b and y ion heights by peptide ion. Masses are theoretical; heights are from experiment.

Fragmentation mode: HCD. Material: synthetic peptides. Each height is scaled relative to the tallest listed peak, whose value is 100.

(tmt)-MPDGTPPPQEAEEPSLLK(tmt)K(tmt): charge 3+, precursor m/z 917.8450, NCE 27
361.21	90	b1
376.28	20	y1
572.40	100	y6++
573.29	50	b3
636.92	20	y7++
731.36	90	b5
736.96	10	y9++
962.56	10	y13++
1011.09	60	y14++
1090.12	10	y16++
1143.79	20	y6
1196.16	20	y18++

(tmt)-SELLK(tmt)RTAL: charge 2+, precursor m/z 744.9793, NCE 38
317.20	43	b1
446.24	99	b2
460.29	36	y4
465.82	24	y6++
515.34	24	b5++
522.36	63	y7++
559.33	42	b3
586.88	13	y8++
593.39	98	b6++
643.91	34	b7++
672.41	38	b4
679.43	100	b8++
817.55	37	y5
930.63	25	y6
1029.67	13	b5
1043.71	45	y7
1172.76	30	y8

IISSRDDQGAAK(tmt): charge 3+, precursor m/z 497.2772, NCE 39
227.18	5	b2
376.28	15	y1
447.31	20	y2
518.35	5	y3
575.37	10	y4
588.81	4	y9++
632.33	100	y10++
688.87	24	y11++
703.43	6	y5
787.39	2	b7
818.46	2	y6
933.48	1	y7
972.47	2	b9

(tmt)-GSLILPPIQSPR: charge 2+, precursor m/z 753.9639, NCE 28
374.22	17	b2
487.31	33	b3
600.39	67	b4
713.48	100	b5
794.45	83	y7
907.54	17	y8

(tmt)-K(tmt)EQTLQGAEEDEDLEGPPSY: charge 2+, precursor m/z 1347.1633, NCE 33
182.08	1	y1
269.11	2	y2
366.17	23	y3
463.22	100	y4
520.24	18	y5
587.43	8	b1
649.28	3	y6
716.47	7	b2
762.37	2	y7
786.94	8	b10++
844.45	21	b11++
908.97	8	b12++
945.58	8	b4
966.48	78	b13++
1023.03	18	b14++
1058.66	12	b5
1087.55	37	b15++
1116.06	31	b16++
1164.58	7	b17++
1186.72	16	b6
1243.74	5	b7
1256.63	3	b19++
1314.78	8	b8
1443.82	3	b9
1572.86	2	b10
1687.89	3	b11
1931.96	1	b13

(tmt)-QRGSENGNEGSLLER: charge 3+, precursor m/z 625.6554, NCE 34
175.12	100	y1
257.67	9	b2++
286.18	2	b3++
304.16	11	y2
358.23	6	b1
394.22	31	b5++
417.25	17	y3
451.24	17	b6++
479.75	12	b7++
530.33	13	y4
536.77	24	b8++
544.77	3	y10++
601.29	32	b9++
617.36	14	y5
629.80	19	b10++
673.32	41	b11++
729.86	31	b12++
786.40	16	b13++
787.43	15	b5
803.43	14	y7
850.92	21	b14++
901.47	3	b6
917.47	5	y8
974.49	7	y9
1088.53	7	y10

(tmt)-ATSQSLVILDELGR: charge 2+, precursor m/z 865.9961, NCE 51
175.12	100	y1
232.14	27	y2
301.21	90	b1
345.22	46	y3
402.26	51	b2
474.27	48	y4
489.29	40	b3
617.35	60	b4
702.38	3	y6
704.38	76	b5
815.46	2	y7
817.46	25	b6
914.53	1	y8
916.53	8	b7

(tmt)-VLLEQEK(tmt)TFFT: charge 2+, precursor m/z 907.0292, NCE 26
267.13	1	y2
329.24	33	b1
442.32	23	b2
555.41	21	b3
649.91	23	b7++
684.45	21	b4
700.43	31	b8++
773.97	77	b9++
812.51	8	b5
847.50	100	b10++
872.51	14	y5
941.55	13	b6
1001.55	7	y6
1129.61	10	y7
1258.65	13	y8
1298.81	2	b7
1371.74	11	y9
1484.82	17	y10